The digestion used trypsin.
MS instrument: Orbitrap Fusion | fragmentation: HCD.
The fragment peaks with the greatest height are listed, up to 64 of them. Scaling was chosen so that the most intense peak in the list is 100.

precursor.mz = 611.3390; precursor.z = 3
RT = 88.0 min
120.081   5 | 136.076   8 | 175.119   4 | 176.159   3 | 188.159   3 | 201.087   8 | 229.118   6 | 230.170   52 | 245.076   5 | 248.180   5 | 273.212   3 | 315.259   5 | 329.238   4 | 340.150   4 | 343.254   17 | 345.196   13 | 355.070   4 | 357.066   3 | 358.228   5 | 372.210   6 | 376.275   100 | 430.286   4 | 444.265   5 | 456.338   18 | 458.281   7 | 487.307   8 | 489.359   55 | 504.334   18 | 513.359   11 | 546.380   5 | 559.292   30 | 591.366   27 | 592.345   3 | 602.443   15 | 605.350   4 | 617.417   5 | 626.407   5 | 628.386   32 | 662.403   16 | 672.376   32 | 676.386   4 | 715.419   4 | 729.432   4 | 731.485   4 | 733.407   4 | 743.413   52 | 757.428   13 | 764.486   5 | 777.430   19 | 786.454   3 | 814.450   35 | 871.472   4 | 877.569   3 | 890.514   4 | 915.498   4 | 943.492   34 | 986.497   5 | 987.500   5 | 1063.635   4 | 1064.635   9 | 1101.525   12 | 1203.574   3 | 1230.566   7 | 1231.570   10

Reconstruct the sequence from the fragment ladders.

Given a precursor m/z of 611.3390 and a charge of 3+, the neutral mass equals 1830.995 Da.

y ladder from the C-terminus, baseline water + proton = 19.018:
y1 376.275: +357.257 = K(+229.16)
y2 489.359: +113.084 = L/I
y3 602.443: +113.084 = L/I
y4 731.485: +129.042 = E
MH+ minus the last y ion: 1100.52 = a gap (residues unknown)

b fragments, read from the N-terminus, starting with one proton (1.007):
b1 343.254: +342.247 = L/I with the terminal +229.16
b2 456.338: +113.084 = L/I
b3 513.359: +57.021 = G
b4 628.386: +115.027 = D
b5 757.428: +129.042 = E
b6 871.472: +114.044 = N
b7 986.497: +115.025 = D
b8 1101.525: +115.028 = D
b9 1230.566: +129.041 = E
Subtract the last b ion from the whole peptide (MH+, less water): 583.43 = a gap (residues unknown)

This spectrum was matched to [+229.1629]-LLGDENDDELLK[+229.1629], which has a computed mass of 1830.998 Da. Caveat: nothing in these steps tells L from I.

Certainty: 0.99
Peaks accounted for:
| m/z | ion |
|---|---|
| 376.275 | y1 |
| 489.359 | y2 |
| 602.443 | y3 |
| 731.485 | y4 |
| 343.254 | b1 |
| 456.338 | b2 |
| 513.359 | b3 |
| 628.386 | b4 |
| 757.428 | b5 |
| 871.472 | b6 |
| 986.497 | b7 |
| 1101.525 | b8 |
| 1230.566 | b9 |
| 315.259 | a1 |
| 729.432 | a5 |
| 230.170 | intact tag |
| 987.500 | b7 M+1 |
| 1231.570 | b9 M+1 |